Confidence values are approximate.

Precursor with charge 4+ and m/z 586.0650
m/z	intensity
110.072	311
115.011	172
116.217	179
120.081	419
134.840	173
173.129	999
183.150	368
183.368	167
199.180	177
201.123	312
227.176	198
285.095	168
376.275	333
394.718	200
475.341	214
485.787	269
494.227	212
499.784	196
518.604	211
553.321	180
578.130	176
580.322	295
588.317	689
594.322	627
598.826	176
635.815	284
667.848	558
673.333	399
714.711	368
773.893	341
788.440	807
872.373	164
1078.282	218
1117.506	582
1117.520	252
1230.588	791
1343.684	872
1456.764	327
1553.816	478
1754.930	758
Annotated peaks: 1117.506 = y11; 1230.588 = y12; 1343.684 = y13; 1456.764 = y14; 1553.816 = y15; 518.604 = y15+++; 201.123 = b2; 788.440 = b5; 394.718 = b5++; 499.784 = b7++; 173.129 = a2; 199.180 = internal LL-CO; 227.176 = internal LL; 588.317 = internal DK[TMT6plex]D; 110.072 = imm H
Call: SLDK[TMT6plex]DPLLLSGTHVMEGSGR, tentative
Measured neutral mass: 2340.231 Da

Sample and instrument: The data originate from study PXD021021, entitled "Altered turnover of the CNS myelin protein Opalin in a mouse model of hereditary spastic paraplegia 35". The sample was sourced from Mus musculus. Experimental condition: material: brain myelin; mixed conditions: wild type and FA2H knockout at 6, 13 and 17 months. Digestion of the proteins employed trypsin. Acquired on LTQ Orbitrap Velos. The software merged each recognised isotope cluster into one peak at charge 1.